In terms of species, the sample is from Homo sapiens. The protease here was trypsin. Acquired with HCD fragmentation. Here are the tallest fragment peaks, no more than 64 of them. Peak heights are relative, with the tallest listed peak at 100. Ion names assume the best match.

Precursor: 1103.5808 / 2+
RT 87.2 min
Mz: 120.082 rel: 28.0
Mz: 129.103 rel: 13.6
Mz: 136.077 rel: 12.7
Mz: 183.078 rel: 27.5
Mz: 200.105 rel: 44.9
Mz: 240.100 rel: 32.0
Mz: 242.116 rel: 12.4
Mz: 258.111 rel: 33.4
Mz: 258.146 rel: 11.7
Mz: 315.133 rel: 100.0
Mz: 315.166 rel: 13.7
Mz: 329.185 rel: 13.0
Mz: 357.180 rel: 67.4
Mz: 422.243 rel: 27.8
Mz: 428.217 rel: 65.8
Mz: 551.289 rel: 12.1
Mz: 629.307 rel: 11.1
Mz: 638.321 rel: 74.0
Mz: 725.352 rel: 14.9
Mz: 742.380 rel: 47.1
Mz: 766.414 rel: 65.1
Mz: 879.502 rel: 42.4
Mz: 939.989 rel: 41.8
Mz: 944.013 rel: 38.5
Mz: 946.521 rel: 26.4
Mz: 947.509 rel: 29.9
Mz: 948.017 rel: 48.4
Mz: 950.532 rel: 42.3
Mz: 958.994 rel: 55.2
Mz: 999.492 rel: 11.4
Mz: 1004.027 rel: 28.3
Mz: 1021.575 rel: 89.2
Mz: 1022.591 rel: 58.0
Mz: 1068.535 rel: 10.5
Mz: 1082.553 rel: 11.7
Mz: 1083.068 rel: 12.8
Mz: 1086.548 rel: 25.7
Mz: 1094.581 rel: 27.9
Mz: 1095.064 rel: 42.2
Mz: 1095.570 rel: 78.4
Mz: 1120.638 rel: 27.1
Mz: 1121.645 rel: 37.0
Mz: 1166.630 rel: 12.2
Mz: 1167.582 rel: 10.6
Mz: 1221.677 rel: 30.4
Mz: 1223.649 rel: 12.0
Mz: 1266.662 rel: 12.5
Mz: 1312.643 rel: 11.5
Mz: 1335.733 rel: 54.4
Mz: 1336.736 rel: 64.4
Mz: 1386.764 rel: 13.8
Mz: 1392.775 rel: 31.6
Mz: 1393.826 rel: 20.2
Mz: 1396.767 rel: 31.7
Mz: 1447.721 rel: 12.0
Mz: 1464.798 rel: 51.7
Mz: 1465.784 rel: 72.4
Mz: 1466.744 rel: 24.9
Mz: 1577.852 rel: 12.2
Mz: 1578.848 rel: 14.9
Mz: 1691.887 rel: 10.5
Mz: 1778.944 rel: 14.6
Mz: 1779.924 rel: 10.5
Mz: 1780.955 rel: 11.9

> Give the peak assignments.
422.243 y3 +FQK, 551.289 y4 +E, 638.321 y5 +S, 766.414 y6 +K, 879.502 y7 +L, 950.532 y8 +A, 1021.575 y9 +A, 1120.638 y10 +V, 1221.677 y11 +T, 1335.733 y12 +N, 1464.798 y13 +E, 1577.852 y14 +L, 1691.887 y15 +N, 1778.944 y16 +S, 946.521 y17 2+ +L, 1004.027 y18 2+ +D, 200.105 b2 +AQ, 315.133 b3 +D, 428.217 b4 +L, 742.380 b7 +SNL, 129.103 y1-H2O, 258.146 y2-NH3, 183.078 b2-NH3, 725.352 b7-NH3, 1167.582 b11-H2O, 1094.581 prec-H2O 2+, 1095.064 prec-NH3 2+, 315.166 internal LSN, 357.180 internal QDL, 120.082 immonium F, 1095.570 prec-NH3 2+ isotope, 1121.645 y10 isotope, 1336.736 y12 isotope, 1578.848 y14 isotope

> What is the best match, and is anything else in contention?
AQDLSNLENTVAALKSEFQK - 99%

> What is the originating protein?
Leucine zipper transcription factor-like protein 1 (LZTFL1, Q9NQ48), residues 205 to 224.

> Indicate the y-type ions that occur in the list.
y3, y4, y5, y6, y7, y8, y9, y10, y11, y12, y13, y14, y15, y16, y17 and y18.